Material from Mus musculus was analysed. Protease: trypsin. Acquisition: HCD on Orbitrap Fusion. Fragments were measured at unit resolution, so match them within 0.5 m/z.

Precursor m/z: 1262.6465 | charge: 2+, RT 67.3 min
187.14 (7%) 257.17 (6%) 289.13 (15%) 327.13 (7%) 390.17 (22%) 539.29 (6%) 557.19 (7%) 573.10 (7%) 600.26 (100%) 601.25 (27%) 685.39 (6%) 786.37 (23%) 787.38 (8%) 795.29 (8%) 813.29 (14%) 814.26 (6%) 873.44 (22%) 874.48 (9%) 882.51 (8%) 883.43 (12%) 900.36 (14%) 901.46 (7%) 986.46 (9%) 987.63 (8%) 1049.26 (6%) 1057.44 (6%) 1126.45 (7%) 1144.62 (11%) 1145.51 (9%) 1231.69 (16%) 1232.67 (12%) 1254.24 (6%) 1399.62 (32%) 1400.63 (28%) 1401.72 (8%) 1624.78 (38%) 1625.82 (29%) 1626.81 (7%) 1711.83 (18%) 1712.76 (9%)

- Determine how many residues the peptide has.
  25 residues long.

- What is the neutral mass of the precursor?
  Neutral mass: 2523.278 Da; formula: (m/z − 1.00728) × 2.

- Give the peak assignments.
  289.13: y3 | 390.17: y4 | 600.26: y6 | 786.37: y7 | 873.44: y8 | 986.46: y9 | 1057.44: y10 | 1144.62: y11 | 1231.69: y12 | 1399.62: y14 | 1624.78: y16 | 1711.83: y17 | 1049.26: y20^2 | 557.19: b6 | 685.39: b7 | 813.29: b8 | 900.36: b9 | 1126.45: y11-H2O | 539.29: b6-H2O | 795.29: b8-H2O | 882.51: b9-H2O | 883.43: b9-NH3 | 601.25: y6+i | 787.38: y7+i | 814.26: b8+i | 874.48: y8+i | 901.46: b9+i | 1145.51: y11+i | 1232.67: y12+i | 1400.63: y14+i | 1625.82: y16+i | 1712.76: y17+i

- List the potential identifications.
  IVSAGEQQSPQPASSALSWPITGGR (high, 99%)

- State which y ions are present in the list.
  y3, y4, y6, y7, y8, y9, y10, y11, y12, y14, y16, y17 and y20.

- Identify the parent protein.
  Lethal(2) giant larvae protein homolog 1 (Llgl1, Q80Y17), residues 411 to 435.